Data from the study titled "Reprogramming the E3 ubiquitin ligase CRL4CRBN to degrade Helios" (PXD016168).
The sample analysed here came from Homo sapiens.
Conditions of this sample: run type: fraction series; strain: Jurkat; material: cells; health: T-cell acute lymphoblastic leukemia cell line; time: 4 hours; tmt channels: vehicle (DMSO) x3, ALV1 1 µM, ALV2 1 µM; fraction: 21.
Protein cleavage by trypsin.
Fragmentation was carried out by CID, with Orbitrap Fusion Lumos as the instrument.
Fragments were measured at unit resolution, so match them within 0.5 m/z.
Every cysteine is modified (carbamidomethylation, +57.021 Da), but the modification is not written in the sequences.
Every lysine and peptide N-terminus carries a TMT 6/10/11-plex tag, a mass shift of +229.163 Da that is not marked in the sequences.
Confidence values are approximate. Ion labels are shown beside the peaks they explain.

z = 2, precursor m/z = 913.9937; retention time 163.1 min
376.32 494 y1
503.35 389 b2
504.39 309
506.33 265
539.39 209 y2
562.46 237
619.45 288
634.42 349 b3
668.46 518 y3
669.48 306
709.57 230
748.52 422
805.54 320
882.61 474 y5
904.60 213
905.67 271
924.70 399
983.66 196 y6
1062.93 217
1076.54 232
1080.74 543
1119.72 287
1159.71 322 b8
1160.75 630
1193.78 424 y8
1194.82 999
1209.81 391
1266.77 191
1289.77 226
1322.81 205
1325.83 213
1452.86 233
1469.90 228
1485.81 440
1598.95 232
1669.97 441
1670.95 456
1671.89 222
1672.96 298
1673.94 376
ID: ICMPLTVDEYK (confidence 0.99)
Error: +0.3 ppm
Bonds covered: 7 of 10
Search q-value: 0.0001
Measured neutral mass: 1825.973 Da
Residues whose order the peaks leave open: I1-C2, P4-L5, V7-D8